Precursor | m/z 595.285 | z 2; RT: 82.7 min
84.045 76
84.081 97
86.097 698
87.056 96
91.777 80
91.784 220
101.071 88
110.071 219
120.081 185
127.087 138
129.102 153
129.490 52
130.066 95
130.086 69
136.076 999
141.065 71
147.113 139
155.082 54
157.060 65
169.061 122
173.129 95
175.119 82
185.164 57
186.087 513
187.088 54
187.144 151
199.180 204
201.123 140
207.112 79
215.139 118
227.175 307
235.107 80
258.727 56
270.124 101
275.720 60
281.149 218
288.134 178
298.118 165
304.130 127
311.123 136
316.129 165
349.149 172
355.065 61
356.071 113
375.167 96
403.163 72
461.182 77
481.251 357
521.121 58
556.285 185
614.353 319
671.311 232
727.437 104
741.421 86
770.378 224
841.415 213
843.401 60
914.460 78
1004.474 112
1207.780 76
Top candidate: ANYAVDAYFR
Match confidence: 0.99
PTMs: none | Monoisotopic mass: 1188.5564 Da | Share of listed intensity explained: 34%
Interpreted peaks:
- imm N, 87.06
- imm F, 120.08
- imm Y, 136.08
- b2-17, 169.06
- y1, 175.12
- b2, 186.09
- b3, 349.15
- b4-17, 403.16
- y4, 556.29
- y5, 671.31
- y6, 770.38
- y7, 841.42
- y8, 1004.47

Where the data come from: Sample from Mus musculus. For digestion, trypsin was used. Spectra were recorded on Q Exactive using HCD fragmentation.